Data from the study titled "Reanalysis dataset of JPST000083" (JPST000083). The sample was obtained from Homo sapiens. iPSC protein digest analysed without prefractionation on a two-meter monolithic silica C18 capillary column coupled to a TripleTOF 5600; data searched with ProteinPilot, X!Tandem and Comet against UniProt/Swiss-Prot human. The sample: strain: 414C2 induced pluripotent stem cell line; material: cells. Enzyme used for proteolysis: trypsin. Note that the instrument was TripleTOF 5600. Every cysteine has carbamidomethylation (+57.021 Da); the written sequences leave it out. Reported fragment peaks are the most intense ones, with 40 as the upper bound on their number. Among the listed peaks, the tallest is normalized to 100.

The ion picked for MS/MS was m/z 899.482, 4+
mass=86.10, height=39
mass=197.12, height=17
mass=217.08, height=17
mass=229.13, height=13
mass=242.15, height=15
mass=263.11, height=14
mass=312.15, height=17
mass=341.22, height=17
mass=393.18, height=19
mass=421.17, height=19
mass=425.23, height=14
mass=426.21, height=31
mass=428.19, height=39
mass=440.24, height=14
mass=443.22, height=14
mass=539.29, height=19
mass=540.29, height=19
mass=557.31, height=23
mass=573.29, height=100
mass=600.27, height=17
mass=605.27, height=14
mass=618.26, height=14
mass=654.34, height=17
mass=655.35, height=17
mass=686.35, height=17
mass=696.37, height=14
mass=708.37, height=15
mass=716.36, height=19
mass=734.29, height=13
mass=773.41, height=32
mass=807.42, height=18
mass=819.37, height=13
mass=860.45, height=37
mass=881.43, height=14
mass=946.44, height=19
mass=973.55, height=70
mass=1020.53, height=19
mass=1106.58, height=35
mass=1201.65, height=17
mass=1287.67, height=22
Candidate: INNTLTECLNLIEGGVPSNEILNILSSIPEAEK (60%)
Neutral mass: 3593.899 Da
Peak identities: 86.10 [L/I immonium], 341.22 [internal-LNL], 425.23 [b4-18], 426.21 [b4-17], 443.22 [b4], 539.29 [b5-17], 573.29 [y5], 773.41 [y7], 860.45 [y8], 946.44 [b8], 973.55 [y9]